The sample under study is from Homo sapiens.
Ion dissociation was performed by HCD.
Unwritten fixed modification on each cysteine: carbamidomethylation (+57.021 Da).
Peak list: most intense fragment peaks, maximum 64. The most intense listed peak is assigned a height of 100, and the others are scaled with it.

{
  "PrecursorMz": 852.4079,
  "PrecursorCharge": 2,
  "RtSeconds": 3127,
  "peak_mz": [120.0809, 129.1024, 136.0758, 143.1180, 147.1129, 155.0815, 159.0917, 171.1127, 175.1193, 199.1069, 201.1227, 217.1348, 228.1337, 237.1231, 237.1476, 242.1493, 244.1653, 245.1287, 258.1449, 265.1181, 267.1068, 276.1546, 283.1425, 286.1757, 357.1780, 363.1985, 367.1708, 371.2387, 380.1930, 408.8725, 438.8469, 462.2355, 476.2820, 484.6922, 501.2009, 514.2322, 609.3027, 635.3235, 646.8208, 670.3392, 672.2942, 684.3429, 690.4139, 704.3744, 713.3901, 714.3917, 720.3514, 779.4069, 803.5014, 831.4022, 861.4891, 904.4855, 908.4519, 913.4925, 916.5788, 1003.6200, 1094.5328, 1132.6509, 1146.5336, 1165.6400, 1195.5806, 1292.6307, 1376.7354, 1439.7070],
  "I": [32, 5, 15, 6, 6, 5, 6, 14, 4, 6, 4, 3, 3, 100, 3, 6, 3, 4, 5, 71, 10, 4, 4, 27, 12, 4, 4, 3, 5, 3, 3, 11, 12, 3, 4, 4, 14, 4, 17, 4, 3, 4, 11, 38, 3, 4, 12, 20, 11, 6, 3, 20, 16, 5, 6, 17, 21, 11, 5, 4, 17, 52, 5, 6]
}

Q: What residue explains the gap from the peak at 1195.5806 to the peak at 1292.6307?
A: The peaks are 97.0501 apart, matching proline (P) with residue mass 97.0528.

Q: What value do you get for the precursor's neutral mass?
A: First m/z − 1.00728, then × 2: 1702.801 Da.

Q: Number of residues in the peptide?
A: The peptide is 13 residues long.

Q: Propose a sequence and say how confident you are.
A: TYFPTWEGLFWEK, 0.99

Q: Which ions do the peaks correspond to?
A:
237.1231 → a2
265.1181 → b2
1292.6307 → y10
704.3744 → y5-H2O
120.0809 → imm. F
1094.5328 → y8
779.4069 → y6
1195.5806 → y9
646.8208 → y10 2+
908.4519 → y7
136.0758 → imm. Y
609.3027 → y4
171.1127 → int(GL)
720.3514 → y11 2+
462.2355 → y3
159.0917 → imm. W
199.1069 → int(PT)
1439.7070 → y11
147.1129 → y1
143.1180 → int(GL-CO)
258.1449 → y2-H2O
129.1024 → y1-H2O
245.1287 → int(FP)
514.2322 → int(PTWE)
276.1546 → y2
217.1348 → int(FP-CO)

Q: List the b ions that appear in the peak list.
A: b2.